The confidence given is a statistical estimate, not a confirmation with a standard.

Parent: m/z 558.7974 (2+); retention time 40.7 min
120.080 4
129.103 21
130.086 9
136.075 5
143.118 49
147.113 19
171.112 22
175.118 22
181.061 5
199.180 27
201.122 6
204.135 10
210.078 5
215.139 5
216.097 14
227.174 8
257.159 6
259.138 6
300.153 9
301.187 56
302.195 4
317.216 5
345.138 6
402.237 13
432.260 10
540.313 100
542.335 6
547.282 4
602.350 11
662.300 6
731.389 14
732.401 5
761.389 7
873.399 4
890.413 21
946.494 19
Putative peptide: AVSQESLTPGK (very strong, 99%)
Molecular formula: C47H81N13O18
Intensity explained: 50%
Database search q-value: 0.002
Source protein: Nexilin (Nexn, Q9Z2J4)
Protein's organism: Rattus norvegicus
Annotation:
120.080 4 n/a
129.103 21 y1-H2O
130.086 9 y1-NH3
136.075 5 n/a
143.118 49 a2
147.113 19 y1
171.112 22 b2
175.118 22 n/a
181.061 5 n/a
199.180 27 n/a
201.122 6 internal-SL
204.135 10 y2
210.078 5 n/a
215.139 5 internal-LT
216.097 14 internal-SQ
227.174 8 n/a
257.159 6 n/a
259.138 6 n/a
300.153 9 n/a
301.187 56 y3
302.195 4 n/a
317.216 5 n/a
345.138 6 internal-SQE
402.237 13 y4
432.260 10 n/a
540.313 100 n/a
542.335 6 n/a
547.282 4 n/a
602.350 11 y6
662.300 6 n/a
731.389 14 y7
732.401 5 n/a
761.389 7 n/a
873.399 4 n/a
890.413 21 n/a
946.494 19 y9

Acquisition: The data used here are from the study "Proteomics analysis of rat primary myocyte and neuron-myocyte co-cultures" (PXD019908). Biological source: Rattus norvegicus. Experimental condition: material: neonatal cardiomyocyte and sympathetic neuron co-culture cells; treatment: co-culture with sympathetic stellate neurons. Digest: trypsin. Tandem mass spectra were obtained on Q Exactive.